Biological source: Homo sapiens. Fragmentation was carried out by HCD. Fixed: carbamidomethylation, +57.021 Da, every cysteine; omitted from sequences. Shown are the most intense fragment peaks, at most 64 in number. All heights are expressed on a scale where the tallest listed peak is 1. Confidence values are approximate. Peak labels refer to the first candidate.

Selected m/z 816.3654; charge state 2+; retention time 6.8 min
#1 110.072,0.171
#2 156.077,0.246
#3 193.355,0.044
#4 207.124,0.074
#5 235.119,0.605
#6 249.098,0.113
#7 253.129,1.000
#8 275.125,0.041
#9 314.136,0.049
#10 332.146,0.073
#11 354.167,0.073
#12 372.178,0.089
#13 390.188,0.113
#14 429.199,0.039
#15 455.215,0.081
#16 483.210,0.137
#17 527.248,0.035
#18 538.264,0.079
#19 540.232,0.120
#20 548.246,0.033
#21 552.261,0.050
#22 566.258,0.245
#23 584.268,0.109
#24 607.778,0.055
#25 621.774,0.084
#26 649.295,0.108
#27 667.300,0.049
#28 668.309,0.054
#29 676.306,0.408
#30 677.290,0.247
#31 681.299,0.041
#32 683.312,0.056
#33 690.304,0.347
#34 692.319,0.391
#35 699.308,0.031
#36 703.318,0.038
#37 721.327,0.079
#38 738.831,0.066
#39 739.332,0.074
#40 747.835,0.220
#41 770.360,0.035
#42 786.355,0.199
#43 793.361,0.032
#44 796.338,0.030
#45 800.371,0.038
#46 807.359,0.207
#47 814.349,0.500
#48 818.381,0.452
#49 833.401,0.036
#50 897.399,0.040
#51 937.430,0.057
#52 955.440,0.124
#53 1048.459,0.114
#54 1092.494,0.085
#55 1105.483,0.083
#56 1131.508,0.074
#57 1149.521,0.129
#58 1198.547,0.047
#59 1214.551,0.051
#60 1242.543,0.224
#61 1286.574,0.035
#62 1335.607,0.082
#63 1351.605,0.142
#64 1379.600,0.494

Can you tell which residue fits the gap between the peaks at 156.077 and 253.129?
Taking the difference yields 97.052, in agreement with proline (P), residue mass 97.053.

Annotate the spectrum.
y1 +H at 156.077; y2 +P at 253.129; y3 +H at 390.188; y4 +H at 527.248; y5 +G at 584.268; y6 +H at 721.327; y7 +P at 818.381; y8 +H at 955.440; y9 +H at 1092.494; y10 +G at 1149.521; y11 +H at 1286.574; y12^2 +P at 692.319; b2 +[-17.0265]-QH at 249.098; b4 +PH at 483.210; b5 +G at 540.232; b6 +H at 677.290; b7 +H at 814.349; b9 +PH at 1048.459; b10 +G at 1105.483; b11 +H at 1242.543; b11^2 at 621.774; b12 +H at 1379.600; b12^2 at 690.304; b13^2 +P at 738.831; y2-H2O at 235.119; y3-H2O at 372.178; b7-H2O at 796.338; b12-H2O^2 at 681.299; a4 at 455.215; a6 at 649.295; a7 at 786.355; a11 at 1214.551; a12 at 1351.605; precursor-H2O^2 at 807.359; int HH at 275.125; int HGH at 332.146; int HPHG at 429.199; int PHGHH at 566.258; imm H at 110.072; b13^2 13C at 739.332

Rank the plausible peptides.
[-17.0265]-QHPHGHHPHGHHPH
Estimated confidence: 99%